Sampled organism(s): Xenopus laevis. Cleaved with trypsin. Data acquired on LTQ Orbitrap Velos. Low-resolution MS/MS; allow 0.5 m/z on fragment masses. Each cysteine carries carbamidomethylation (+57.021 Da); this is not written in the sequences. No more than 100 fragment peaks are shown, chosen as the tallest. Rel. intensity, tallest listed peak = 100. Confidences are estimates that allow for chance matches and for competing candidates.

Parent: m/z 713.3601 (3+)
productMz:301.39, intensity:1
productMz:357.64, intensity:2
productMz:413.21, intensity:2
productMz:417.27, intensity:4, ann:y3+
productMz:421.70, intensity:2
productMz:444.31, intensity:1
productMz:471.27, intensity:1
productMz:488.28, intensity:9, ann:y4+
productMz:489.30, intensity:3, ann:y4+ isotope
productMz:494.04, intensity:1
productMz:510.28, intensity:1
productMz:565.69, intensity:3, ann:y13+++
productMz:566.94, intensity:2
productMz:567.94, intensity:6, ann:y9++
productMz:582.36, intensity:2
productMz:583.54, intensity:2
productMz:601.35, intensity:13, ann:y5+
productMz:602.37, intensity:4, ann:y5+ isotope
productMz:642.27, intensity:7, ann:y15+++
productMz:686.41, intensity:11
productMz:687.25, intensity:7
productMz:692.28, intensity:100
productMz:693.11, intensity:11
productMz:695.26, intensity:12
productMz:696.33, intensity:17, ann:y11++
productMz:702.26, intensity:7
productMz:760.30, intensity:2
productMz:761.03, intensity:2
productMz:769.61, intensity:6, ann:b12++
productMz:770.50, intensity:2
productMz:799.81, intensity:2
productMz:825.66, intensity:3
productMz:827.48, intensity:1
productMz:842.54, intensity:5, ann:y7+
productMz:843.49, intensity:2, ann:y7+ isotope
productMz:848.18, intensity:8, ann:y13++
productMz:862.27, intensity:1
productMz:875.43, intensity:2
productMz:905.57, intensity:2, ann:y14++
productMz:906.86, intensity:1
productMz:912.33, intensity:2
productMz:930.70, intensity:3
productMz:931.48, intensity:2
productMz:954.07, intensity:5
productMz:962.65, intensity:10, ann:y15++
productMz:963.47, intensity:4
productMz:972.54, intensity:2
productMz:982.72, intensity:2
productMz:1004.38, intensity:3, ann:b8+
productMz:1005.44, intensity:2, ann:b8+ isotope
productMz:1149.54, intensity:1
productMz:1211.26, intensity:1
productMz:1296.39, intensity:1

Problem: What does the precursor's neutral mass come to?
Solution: 2137.058 Da, found by subtracting 1.00728 from the m/z and multiplying the difference by 3.

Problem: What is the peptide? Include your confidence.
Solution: TLNDM(+15.99)RQEYEQLIAKNR
Assignment confidence: 99%

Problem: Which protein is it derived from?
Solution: Keratin, type I cytoskeletal 9 (KRT9, P35527, Homo sapiens), residues 322 to 338.

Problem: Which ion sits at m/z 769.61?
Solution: The ion b12++ gives the peak at m/z 769.61; it corresponds to the first 12 residues (TLNDMRQEYEQL), charge 2+.

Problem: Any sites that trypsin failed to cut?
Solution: 2 missed, following R6 and K15.